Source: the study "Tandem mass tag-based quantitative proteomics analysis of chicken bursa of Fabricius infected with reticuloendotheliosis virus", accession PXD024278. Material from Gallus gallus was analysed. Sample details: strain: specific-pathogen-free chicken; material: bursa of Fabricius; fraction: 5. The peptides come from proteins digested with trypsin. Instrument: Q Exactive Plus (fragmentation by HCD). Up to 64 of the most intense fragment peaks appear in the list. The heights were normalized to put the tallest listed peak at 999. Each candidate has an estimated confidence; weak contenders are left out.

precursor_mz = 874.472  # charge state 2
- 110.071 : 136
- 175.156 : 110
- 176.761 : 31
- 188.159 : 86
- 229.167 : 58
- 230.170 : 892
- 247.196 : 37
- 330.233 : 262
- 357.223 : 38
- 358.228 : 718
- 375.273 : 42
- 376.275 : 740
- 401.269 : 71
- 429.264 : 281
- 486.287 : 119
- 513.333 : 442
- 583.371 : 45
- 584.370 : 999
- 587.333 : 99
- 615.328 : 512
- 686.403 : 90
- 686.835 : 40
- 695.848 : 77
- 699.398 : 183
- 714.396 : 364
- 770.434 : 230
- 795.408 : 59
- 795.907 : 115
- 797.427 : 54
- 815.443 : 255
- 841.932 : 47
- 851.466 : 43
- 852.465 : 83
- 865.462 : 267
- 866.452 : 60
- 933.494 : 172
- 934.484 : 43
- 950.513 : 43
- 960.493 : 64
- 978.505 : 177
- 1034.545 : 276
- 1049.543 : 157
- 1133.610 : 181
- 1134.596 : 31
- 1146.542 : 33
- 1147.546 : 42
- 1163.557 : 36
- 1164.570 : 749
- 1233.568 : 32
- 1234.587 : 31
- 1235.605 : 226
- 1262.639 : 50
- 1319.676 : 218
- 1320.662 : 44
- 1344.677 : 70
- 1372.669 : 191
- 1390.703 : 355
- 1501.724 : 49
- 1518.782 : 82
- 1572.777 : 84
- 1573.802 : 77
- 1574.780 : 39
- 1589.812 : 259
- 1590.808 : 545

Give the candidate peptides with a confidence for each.
[TMT6plex]-QAGEVTYADAHK[TMT6plex]
Estimated probability: 99%

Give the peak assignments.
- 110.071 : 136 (imm H)
- 175.156 : 110 (?)
- 176.761 : 31 (?)
- 188.159 : 86 (?)
- 229.167 : 58 (?)
- 230.170 : 892 (tag ion)
- 247.196 : 37 (?)
- 330.233 : 262 (a1+)
- 357.223 : 38 (?)
- 358.228 : 718 (b1+)
- 375.273 : 42 (?)
- 376.275 : 740 (y1+)
- 401.269 : 71 (a2+)
- 429.264 : 281 (b2+)
- 486.287 : 119 (b3+)
- 513.333 : 442 (y2+)
- 583.371 : 45 (?)
- 584.370 : 999 (y3+)
- 587.333 : 99 (a4+)
- 615.328 : 512 (b4+)
- 686.403 : 90 (a5+)
- 686.835 : 40 (b11++)
- 695.848 : 77 (?)
- 699.398 : 183 (y4+)
- 714.396 : 364 (b5+)
- 770.434 : 230 (y5+)
- 795.408 : 59 (?)
- 795.907 : 115 (?)
- 797.427 : 54 (b6-H2O+)
- 815.443 : 255 (b6+)
- 841.932 : 47 (?)
- 851.466 : 43 (?)
- 852.465 : 83 (?)
- 865.462 : 267 (precursor-H2O++)
- 866.452 : 60 (?)
- 933.494 : 172 (y6+)
- 934.484 : 43 (?)
- 950.513 : 43 (a7+)
- 960.493 : 64 (b7-H2O+)
- 978.505 : 177 (b7+)
- 1034.545 : 276 (y7+)
- 1049.543 : 157 (b8+)
- 1133.610 : 181 (y8+)
- 1134.596 : 31 (?)
- 1146.542 : 33 (?)
- 1147.546 : 42 (b9-NH3+)
- 1163.557 : 36 (?)
- 1164.570 : 749 (b9+)
- 1233.568 : 32 (?)
- 1234.587 : 31 (?)
- 1235.605 : 226 (b10+)
- 1262.639 : 50 (?)
- 1319.676 : 218 (y10+)
- 1320.662 : 44 (?)
- 1344.677 : 70 (a11+)
- 1372.669 : 191 (b11+)
- 1390.703 : 355 (y11+)
- 1501.724 : 49 (?)
- 1518.782 : 82 (?)
- 1572.777 : 84 (?)
- 1573.802 : 77 (?)
- 1574.780 : 39 (?)
- 1589.812 : 259 (?)
- 1590.808 : 545 (?)

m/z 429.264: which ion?
The signal at m/z 429.264 is annotated b2+: the first 2 residues (QA), charge 1+.